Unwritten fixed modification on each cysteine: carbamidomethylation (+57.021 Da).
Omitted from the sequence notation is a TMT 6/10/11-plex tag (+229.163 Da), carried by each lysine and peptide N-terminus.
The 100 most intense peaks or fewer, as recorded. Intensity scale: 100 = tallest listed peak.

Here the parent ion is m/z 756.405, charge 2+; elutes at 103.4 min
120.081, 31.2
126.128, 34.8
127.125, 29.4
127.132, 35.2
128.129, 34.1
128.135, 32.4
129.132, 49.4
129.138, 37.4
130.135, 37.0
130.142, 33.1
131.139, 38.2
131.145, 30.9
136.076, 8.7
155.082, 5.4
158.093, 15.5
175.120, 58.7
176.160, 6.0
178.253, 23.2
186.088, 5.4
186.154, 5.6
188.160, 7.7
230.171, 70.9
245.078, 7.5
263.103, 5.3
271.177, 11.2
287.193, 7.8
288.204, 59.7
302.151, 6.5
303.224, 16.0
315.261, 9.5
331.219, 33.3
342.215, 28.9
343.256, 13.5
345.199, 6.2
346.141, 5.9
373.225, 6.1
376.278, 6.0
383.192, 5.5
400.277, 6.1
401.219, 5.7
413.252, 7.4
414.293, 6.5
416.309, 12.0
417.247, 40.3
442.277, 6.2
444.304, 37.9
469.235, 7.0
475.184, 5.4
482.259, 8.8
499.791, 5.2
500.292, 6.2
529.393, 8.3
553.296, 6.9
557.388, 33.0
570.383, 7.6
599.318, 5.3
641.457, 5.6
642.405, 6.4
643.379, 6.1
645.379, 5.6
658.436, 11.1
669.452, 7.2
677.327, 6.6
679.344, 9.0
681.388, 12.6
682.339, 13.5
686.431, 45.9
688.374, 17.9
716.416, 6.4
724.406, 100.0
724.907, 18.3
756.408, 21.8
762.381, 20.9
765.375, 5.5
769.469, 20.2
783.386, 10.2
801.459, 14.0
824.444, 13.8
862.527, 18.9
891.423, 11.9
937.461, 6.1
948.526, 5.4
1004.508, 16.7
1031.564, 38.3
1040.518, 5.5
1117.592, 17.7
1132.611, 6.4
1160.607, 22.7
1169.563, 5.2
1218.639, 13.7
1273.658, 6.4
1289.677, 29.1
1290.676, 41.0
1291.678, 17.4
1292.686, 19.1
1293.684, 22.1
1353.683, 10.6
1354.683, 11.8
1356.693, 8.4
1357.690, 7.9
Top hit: TLLEM(ox)FDEIR
ID confidence: 0.99
Close rivals: nothing close
Modifications: oxidation on M5 | Molecular formula: C64[13C]4H111N14[15N]O21S | Bonds covered: 8 of 9 | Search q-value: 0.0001 | Protein's organism: Desulfitobacterium hafniense | Observed mass: 1510.795 Da
Ion assignments:
120.08: immonium F
126.13: reporter
127.13: reporter
127.13: reporter
128.13: reporter
128.14: reporter
129.13: reporter
129.14: reporter
130.14: reporter
130.14: reporter
131.14: reporter
131.15: reporter
158.09: y1-NH3+
175.12: y1+
230.17: intact tag
271.18: y2-NH3+
288.20: y2+
303.22: a1+
331.22: b1+
416.31: a2+
417.25: y3+
444.30: b2+
529.39: a3+
557.39: b3+
658.44: a4+
679.34: y5+
686.43: b4+
724.41: prec-CH4SO++
724.91: prec-CH4SO++ 13C
756.41: prec++
762.38: y6-CH4SO+
769.47: b5-CH4SO+
891.42: y7-CH4SO+
1004.51: y8-CH4SO+
1031.56: b7-CH4SO+
1117.59: y9-CH4SO+
1160.61: b8-CH4SO+

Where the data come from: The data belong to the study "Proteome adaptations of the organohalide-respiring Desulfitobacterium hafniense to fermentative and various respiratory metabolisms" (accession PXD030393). The sample comes from Desulfitobacterium hafniense DCB-2. Sample conditions: strain: DCB-2; material: cells; extract: OFF-Gel peptide fraction; fraction: 01. Proteins were digested with trypsin. Which instrument and fragmentation? Orbitrap Fusion Lumos and HCD.